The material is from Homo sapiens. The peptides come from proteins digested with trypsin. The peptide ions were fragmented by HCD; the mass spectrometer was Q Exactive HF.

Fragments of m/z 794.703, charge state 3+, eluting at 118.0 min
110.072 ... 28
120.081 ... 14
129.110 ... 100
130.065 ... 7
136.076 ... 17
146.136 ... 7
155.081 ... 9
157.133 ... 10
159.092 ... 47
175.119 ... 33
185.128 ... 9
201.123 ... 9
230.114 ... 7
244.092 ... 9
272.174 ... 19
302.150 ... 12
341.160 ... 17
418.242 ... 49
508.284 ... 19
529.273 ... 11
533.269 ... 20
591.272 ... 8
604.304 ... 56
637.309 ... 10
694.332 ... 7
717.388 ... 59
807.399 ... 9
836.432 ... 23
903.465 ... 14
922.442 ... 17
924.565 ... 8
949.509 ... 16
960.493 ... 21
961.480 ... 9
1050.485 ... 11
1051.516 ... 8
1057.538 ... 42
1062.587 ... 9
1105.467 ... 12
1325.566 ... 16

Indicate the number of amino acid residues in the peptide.
Residue count: 21.

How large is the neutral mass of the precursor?
With 1.00728 as the proton mass, (m/z − 1.00728) × 3 = 2381.087 Da.

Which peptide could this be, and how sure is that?
1. LAWHEGLDQC[Carbamidomethyl]DPGWLADGSVR | 99%

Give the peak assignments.
- 717.39: y7
- 604.30: y6
- 418.24: y4
- 159.09: immonium W
- 1057.54: y10
- 175.12: y1
- 110.07: immonium H
- 960.49: y9
- 533.27: y5
- 922.44: b8
- 341.16: int(PGW)
- 1325.57: b11
- 903.47: y8
- 529.27: y10++
- 1050.49: b9
- 157.13: a2
- 637.31: b5
- 155.08: int(PG)
- 185.13: b2
- 244.09: int(DQ)
- 694.33: b6

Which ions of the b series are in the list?
b2, b5, b6, b8, b9 and b11.